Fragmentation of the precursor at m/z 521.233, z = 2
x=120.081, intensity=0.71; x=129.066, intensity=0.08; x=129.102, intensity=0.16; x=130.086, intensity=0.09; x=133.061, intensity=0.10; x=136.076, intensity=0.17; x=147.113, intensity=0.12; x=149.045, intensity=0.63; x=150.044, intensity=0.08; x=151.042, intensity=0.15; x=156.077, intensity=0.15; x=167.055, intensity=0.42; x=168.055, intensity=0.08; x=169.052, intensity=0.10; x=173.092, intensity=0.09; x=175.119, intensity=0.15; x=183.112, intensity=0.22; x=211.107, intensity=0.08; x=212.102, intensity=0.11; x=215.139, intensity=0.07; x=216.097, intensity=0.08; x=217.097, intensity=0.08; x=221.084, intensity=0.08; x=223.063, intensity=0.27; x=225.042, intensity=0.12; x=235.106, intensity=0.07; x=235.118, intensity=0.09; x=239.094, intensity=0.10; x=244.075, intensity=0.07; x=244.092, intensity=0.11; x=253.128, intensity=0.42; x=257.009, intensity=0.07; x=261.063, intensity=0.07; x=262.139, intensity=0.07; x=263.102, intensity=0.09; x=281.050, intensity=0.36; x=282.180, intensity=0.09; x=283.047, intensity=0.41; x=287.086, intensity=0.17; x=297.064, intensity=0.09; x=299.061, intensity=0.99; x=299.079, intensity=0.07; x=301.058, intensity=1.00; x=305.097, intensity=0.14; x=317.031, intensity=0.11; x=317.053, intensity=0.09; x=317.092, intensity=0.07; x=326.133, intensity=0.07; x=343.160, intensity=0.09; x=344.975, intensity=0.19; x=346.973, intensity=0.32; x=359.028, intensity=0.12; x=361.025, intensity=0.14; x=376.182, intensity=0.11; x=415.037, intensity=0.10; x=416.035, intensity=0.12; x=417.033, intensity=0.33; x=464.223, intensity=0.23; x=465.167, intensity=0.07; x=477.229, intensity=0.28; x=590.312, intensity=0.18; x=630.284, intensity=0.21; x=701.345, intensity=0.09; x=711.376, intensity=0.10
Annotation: 120.081 = Imm-F, 156.077 = y1, 235.106 = a2, 235.118 = y2-H2O, 253.128 = y2, 263.102 = b2, 464.223 = y4
Proposed peptides:
* FDDSLPNPH	80%
* other	20%

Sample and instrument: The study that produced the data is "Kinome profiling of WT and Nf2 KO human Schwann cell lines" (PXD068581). Taxon: Homo sapiens. Experimental condition: strain: hTERT ipn02.3 2lambda Schwann cell line; material: cultured Schwann cells; genotype: NF2 knockout; clone: NF2 knockout clone 3; medium: DMEM with 10% fetal bovine serum; extract: multiplexed kinase inhibitor bead (MIB) enrichment. Protease: trypsin. Run on Q Exactive HF, fragmented with HCD.